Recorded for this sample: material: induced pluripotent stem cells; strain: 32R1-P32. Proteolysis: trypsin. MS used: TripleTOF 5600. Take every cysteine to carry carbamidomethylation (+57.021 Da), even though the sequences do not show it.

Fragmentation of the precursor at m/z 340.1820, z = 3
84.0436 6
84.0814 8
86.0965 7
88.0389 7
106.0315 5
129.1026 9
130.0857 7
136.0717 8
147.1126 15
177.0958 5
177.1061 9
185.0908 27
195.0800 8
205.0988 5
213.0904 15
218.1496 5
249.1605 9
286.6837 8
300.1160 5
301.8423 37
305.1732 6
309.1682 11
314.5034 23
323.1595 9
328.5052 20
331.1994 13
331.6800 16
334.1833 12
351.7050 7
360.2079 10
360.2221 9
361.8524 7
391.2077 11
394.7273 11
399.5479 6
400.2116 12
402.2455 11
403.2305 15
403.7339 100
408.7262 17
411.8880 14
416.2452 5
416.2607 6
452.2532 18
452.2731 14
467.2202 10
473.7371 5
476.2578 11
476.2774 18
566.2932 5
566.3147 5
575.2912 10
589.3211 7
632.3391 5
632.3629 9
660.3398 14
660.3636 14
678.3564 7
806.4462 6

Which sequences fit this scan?
#1 DPSFRPTAK: confident, 99%

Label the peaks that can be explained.
84.0814: imm(K-NH3) | 88.0389: a1 | 129.1026: y1-H2O | 130.0857: y1-NH3 | 147.1126: y1 | 185.0908: a2 | 195.0800: b2-H2O | 213.0904: b2 | 218.1496: y2 | 286.6837: y5^2 | 300.1160: b3 | 334.1833: parent-H2O^3 | 351.7050: y6-NH3^2 | 360.2079: y6^2 | 391.2077: internal-SFR | 394.7273: y7-H2O^2 | 403.7339: y7^2 | 416.2452: y4 | 452.2532: y8^2 | 806.4462: y7

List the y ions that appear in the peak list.
y1, y2, y4, y5, y6, y7 and y8.

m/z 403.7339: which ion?
You are looking at y7^2 at m/z 403.7339, which corresponds to the last 7 residues (SFRPTAK), charge 2+.

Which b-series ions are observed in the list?
b2 and b3.

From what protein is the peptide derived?
Serine/threonine-protein kinase 26 (STK26, Q9P289), residues 258 to 266.